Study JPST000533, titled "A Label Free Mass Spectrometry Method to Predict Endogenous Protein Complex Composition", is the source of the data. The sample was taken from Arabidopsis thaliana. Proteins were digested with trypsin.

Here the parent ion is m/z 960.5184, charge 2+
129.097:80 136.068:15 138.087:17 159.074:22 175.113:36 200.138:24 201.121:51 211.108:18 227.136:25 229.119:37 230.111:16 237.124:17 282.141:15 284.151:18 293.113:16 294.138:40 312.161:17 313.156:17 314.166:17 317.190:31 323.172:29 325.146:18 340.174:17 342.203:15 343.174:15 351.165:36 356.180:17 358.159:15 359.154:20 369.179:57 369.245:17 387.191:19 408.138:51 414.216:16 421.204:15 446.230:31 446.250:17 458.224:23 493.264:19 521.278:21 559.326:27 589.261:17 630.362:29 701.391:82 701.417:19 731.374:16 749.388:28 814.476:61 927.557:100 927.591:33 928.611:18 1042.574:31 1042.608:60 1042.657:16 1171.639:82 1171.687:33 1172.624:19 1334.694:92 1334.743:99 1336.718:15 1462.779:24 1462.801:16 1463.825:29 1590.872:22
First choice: EVTGAKYEDLLAAIEAAR - very strong, 99%
Error: +11.6 ppm | Backbone bonds with an ion: 14 of 17 | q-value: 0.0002 | Precursor neutral mass: 1919.022 Da
Annotated peaks: [(200.138, "int. AK"), (201.121, "a2"), (211.108, "b2-H2O"), (229.119, "b2"), (293.113, "int. YE"), (312.161, "b3-H2O"), (317.190, "y3"), (342.203, "int. DLL"), (358.159, "int. EDL"), (369.179, "b4-H2O"), (387.191, "b4"), (408.138, "int. YED"), (446.230, "y4"), (458.224, "b5"), (559.326, "y5"), (630.362, "y6"), (701.391, "y7"), (731.374, "b7-H2O"), (749.388, "b7"), (814.476, "y8"), (927.557, "y9"), (1042.574, "y10"), (1171.639, "y11"), (1334.694, "y12"), (1462.801, "y13"), (1590.872, "y15")]